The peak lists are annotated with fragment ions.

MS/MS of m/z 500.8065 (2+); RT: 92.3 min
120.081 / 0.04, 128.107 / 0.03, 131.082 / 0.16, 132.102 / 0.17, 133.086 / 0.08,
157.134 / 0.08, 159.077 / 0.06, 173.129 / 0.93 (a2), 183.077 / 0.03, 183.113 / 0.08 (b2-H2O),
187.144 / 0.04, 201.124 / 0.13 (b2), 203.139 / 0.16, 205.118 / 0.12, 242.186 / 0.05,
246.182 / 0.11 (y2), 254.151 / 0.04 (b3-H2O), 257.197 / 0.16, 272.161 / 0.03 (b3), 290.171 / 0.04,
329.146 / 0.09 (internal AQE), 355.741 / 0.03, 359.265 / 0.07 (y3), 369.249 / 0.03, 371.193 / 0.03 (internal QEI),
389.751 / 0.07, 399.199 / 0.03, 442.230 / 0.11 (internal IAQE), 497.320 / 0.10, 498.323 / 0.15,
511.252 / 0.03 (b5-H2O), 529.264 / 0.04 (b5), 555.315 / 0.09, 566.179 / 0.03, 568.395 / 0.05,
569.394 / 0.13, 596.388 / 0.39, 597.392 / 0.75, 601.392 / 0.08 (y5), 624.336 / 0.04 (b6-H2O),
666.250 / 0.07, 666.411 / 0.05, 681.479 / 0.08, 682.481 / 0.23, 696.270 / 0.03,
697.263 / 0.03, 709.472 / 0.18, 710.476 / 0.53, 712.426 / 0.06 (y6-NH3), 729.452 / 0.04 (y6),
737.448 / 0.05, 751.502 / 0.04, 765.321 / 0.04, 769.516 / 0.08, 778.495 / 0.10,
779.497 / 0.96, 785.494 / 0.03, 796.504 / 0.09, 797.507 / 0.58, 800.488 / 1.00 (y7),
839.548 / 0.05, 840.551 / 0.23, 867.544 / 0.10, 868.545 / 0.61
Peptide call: SIAQEILKV
P(correct): 99%
Chemical formula: C45H81N11O14; Intensity explained: 29%; Backbone bonds with an ion: 6 of 8; Observed mass: 999.598 Da; Order not fixed by the main ion series: S1-I2, K8-V9

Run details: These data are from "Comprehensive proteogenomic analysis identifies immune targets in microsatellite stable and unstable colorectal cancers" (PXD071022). Origin (species): Homo sapiens. Sample details: material: primary tumor tissue (colon); clinical group: colorectal adenocarcinoma; extract: HLA class I peptides (W6/32 immunoprecipitation). The peptides were analyzed without enzymatic digestion. The mass spectrometer was Orbitrap Ascend.